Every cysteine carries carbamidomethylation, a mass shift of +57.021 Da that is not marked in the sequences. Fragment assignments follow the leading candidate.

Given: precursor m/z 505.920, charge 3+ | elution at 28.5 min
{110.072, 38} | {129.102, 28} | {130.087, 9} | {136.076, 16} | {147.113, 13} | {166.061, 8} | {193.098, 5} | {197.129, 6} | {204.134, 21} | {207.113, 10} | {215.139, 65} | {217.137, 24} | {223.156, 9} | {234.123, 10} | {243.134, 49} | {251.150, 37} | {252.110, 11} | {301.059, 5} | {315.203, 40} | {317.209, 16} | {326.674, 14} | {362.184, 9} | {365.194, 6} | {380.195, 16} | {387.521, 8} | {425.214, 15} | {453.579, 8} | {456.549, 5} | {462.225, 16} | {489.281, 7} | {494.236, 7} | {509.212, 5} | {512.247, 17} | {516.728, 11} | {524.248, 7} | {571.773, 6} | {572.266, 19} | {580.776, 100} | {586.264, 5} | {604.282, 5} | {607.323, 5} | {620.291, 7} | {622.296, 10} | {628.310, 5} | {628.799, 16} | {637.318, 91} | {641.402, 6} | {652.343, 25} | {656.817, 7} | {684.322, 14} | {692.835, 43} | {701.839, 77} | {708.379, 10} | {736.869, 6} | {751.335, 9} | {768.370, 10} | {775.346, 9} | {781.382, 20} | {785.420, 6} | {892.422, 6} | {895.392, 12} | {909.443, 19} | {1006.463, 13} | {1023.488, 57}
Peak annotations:
147.113 → y1
204.134 → y2
489.281 → y4
652.343 → y5
326.674 → y5++
781.382 → y6
909.443 → y7
1023.488 → y8
512.247 → y8++
580.776 → y9++
387.521 → y9+++
637.318 → y10++
425.214 → y10+++
701.839 → y11++
243.134 → b2
607.323 → b5
656.817 → b10++
129.102 → y1-H2O
130.087 → y1-NH3
892.422 → y7-NH3
1006.463 → y8-NH3
571.773 → y9-H2O++
572.266 → y9-NH3++
628.310 → y10-H2O++
628.799 → y10-NH3++
692.835 → y11-H2O++
215.139 → a2
223.156 → internal LH-CO
251.150 → internal LH
252.110 → internal HN
362.184 → internal ELH-H2O
365.194 → internal LHN
380.195 → internal ELH
494.236 → internal ELHN
509.212 → internal HNQE
110.072 → H immonium
136.076 → Y immonium
Rank 1: IELHNQEYREGK (confidence 0.99)
Modified residues: none | Molecular formula: C65H102N20O22 | Calculated monoisotopic mass: 1514.7478 Da | Matched intensity: 76% | Backbone bonds with an ion: 10 of 11 | Source protein: Procathepsin L (CTSL, P07711) | Order not fixed by the main ion series: R9-E10

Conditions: The sample originates from Homo sapiens. Fragmentation mode: HCD.